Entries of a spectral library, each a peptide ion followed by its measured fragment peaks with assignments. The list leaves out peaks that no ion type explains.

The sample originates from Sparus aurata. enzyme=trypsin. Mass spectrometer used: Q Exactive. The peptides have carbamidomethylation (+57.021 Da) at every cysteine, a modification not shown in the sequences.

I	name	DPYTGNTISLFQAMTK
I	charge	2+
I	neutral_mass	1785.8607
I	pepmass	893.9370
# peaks
130.086 ... 19 = y1-NH3
136.075 ... 100 = immonium Y
147.113 ... 14 = y1
185.092 ... 23 = a2
213.086 ... 20 = b2
248.159 ... 14 = y2
358.139 ... 18 = b3-H2O
477.197 ... 16 = b4
578.292 ... 21 = y5
925.477 ... 55 = y8
1038.567 ... 23 = y9
1310.681 ... 20 = y12
1411.716 ... 21 = y13
Est. probability: 0.99

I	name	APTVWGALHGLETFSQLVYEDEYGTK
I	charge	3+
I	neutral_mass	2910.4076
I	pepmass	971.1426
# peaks
216.097 ... 12 = int(SQ)
252.134 ... 20 = b3-H2O
270.144 ... 18 = b3
298.176 ... 11 = int(PTV)
305.182 ... 26 = y3
341.218 ... 18 = a4
351.203 ... 10 = b4-H2O
369.212 ... 10 = b4
408.138 ... 9 = int(YED)
468.245 ... 26 = y4
555.288 ... 9 = b5
597.287 ... 21 = y5
658.339 ... 10 = b13-H2O++
658.844 ... 10 = b13-H2O++ iso1
712.313 ... 23 = y6
841.358 ... 21 = y7
1004.418 ... 100 = y8
1103.487 ... 64 = y9
1216.580 ... 22 = y10
1431.658 ... 14 = y12
Est. probability: 0.99

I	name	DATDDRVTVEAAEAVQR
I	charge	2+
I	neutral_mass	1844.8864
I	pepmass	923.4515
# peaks
159.076 ... 7 = a2
175.119 ... 22 = y1
385.217 ... 7 = y3-NH3
473.282 ... 29 = y4
664.866 ... 43 = y12++
722.380 ... 92 = y13++
744.396 ... 18 = y7
865.934 ... 100 = y16++
873.436 ... 11 = y8
914.938 ... 31 = p-NH3++
972.511 ... 11 = y9
1073.556 ... 21 = y10
1172.624 ... 13 = y11
1373.609 ... 20 = b13
1543.715 ... 9 = b15
Est. probability: 0.99